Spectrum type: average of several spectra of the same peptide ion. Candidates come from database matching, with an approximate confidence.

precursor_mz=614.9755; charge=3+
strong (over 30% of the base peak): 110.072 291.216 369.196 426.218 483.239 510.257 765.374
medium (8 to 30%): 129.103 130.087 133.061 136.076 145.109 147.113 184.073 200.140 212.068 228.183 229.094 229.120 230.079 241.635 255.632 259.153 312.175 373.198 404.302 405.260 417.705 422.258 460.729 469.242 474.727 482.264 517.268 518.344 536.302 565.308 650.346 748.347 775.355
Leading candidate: [iTRAQ4plex]-NNHLNNNIDNNMK[iTRAQ4plex] - firm, 99%
PTMs: an iTRAQ 4-plex tag on the N-terminus and an iTRAQ 4-plex tag on K13 | Formula: C69[13C]6H123N25[15N]2O25S | Calculated monoisotopic mass: 1841.9046 Da | Share of listed intensity explained: 70% | Order taken from the database: none
Identified fragments:
y1	291.216
y2	422.258
y3	536.302
y4	650.346
y5	765.374
b1	259.153
b2	373.198
b3	510.257
b3++	255.632
b4++	312.175
b5++	369.196
b6++	426.218
b7++	483.239
y5-NH3	748.347
b6-NH3++	417.705
b7-NH3++	474.727
a3	482.264
internal NN	229.094
internal ID	229.120
internal DN	230.079
immonium H	110.072
tag ion	145.109

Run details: The sample was taken from Plasmodium falciparum. The fragments were produced by HCD.